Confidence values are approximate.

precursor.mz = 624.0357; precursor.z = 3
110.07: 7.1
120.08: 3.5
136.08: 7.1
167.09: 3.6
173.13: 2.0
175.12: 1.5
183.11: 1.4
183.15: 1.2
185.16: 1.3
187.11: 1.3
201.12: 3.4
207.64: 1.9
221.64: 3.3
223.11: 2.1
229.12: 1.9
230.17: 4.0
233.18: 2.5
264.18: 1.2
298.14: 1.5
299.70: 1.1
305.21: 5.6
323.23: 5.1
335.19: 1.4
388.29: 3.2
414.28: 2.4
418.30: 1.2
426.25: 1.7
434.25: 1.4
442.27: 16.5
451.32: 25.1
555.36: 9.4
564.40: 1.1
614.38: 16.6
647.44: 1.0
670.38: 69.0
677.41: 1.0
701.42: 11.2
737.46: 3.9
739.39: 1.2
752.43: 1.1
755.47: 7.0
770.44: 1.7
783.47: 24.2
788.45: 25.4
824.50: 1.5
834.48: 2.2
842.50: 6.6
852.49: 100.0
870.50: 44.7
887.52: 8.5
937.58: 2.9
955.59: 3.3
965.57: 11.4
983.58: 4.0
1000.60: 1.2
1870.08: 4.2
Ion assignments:
y1 451.32
y2 614.38
y3 701.42
y4 788.45
y5 887.52
y6 1000.60
b1 442.27
b1^2 221.64
b2 555.36
b3 670.38
b4 783.47
b5 870.50
b6 983.58
y4-H2O 770.44
b5-H2O 852.49
b6-H2O 965.57
a1 414.28
a4 755.47
a5 842.50
a6 955.59
prec 1870.08
LS-CO internal 173.13
LS-H2O internal 183.11
VS internal 187.11
LS internal 201.12
LD internal 229.12
Imm-H 110.07
Imm-Y 136.08
intact tag 305.21
Proposed peptide: [+304.2071]-HLDLSIVSSYK[+304.2071], 99%
Modifications: a TMTpro tag on the N-terminus and a TMTpro tag on K11 | Calculated mass: 1869.0857 Da | Precursor mass error: -0.2 ppm | Matched intensity: 88% | Bonds covered: 10 of 10 | Stretches of unproven order: none

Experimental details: The material is from Python bivittatus. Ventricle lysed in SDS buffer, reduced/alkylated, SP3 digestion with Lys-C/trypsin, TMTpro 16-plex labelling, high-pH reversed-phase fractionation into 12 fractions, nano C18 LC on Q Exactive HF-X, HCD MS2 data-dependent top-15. Recorded for this sample: material: heart ventricle tissue; mixed: pooled feeding timepoints (TMT multiplex). The proteins underwent trypsin digestion. Data were collected on Q Exactive HF-X. Fragment m/z values are singly charged equivalents where a charge could be assigned, and as recorded otherwise.